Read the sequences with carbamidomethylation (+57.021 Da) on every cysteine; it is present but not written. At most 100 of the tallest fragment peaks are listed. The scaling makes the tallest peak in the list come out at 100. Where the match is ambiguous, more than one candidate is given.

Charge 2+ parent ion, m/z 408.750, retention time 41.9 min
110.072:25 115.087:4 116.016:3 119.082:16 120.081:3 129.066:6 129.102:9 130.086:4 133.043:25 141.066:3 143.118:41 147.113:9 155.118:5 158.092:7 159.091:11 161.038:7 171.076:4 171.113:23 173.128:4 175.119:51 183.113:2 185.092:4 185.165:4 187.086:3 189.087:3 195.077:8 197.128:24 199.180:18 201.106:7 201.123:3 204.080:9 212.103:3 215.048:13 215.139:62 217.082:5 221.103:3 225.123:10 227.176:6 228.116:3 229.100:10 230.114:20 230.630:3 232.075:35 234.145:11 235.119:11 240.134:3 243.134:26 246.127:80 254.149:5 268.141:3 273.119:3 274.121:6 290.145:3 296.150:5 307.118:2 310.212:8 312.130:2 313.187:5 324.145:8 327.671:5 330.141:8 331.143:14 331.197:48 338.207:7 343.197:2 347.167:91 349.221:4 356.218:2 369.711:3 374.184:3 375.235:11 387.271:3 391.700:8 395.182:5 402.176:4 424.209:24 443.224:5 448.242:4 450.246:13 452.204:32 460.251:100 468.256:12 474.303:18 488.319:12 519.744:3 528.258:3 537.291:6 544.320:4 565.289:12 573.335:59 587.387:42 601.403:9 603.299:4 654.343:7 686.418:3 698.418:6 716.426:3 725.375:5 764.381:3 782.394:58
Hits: {"TQLVSLR": "fairly high"}
Mods: none | Chemical formula: C35H65N11O11 | Calculated mass: 815.4865 Da | Intensity explained: 12% | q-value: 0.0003 | Source protein: GDPGTP exchange factor Sec2p (A0A0F7SN94) | Position in protein: 362-368 | Residues the ladder does not order: T1-Q2, S5-L6
Annotated peaks: {"175.12": "y1", "587.39": "y5", "230.11": "b2", "474.30": "y4", "375.24": "y3", "158.09": "y1-17", "698.42": "y6-17", "349.22": "y6-18(2+)", "212.10": "b2-18", "343.20": "b3"}
Probable co-eluting peptide: VACIGAWHPSK (3+), giving y1 147.11, b2 171.11, y2 234.15, b3 331.14, y3 331.20, y4 468.26, y6 725.38, y7 782.39

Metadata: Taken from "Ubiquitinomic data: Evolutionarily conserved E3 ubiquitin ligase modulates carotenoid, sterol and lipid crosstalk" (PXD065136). Sample from Phaffia rhodozyma. The sample: strain: CBS 6938; genotype: wild type; material: cells; time: 12 h culture; extract: K-ε-GG ubiquitin remnant peptide enrichment. Protein cleavage by trypsin. Instrument used: Q Exactive HF-X. Fragmentation used: HCD.